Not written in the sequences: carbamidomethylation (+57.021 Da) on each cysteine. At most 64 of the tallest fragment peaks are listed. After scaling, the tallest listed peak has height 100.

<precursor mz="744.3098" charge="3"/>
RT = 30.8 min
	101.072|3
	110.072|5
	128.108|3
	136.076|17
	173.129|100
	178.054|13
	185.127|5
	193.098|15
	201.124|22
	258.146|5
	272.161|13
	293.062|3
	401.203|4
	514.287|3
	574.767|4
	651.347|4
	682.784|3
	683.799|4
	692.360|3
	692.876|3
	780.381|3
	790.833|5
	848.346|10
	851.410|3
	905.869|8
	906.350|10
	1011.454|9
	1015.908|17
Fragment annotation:
a2+ 173.129
b2+ 201.124
y17++ 1015.908
Imm-Y 136.076
y2+ 272.161
y14++ 848.346
y8+ 1011.454
y15++ 905.869
b3+ 258.146
y1+ 185.127
Imm-H 110.072
y13++ 790.833
y3+ 401.203
y5+ 651.347
y9++ 574.767
y7+ 851.410
y6+ 780.381
y4+ 514.287
Proposed peptide: SIGYDDTDESHCAEHIESR[Label:13C(6)15N(4)], secure
Mods: a heavy SILAC label on R19; Precursor mass error: -1.5 ppm; Matched intensity: 80%; Backbone bonds with an ion: 14 of 18; Protein: Perilipin-2 (PLIN2, Q99541); Residues: 291-309; Neutral mass: 2229.908 Da; Residues whose order the peaks leave open: S1-I2, T7-S10

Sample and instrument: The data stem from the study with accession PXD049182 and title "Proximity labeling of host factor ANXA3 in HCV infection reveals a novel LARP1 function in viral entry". The sample: organism: Homo sapiens; hepatitis C virus; strain: Huh7.5; material: cell lysate streptavidin pull-down; extract: biotinylated proteins, streptavidin enrichment, in-gel trypsin digest. Enzymatic digestion was performed using trypsin. The spectra come from Q Exactive, and fragmentation was by HCD.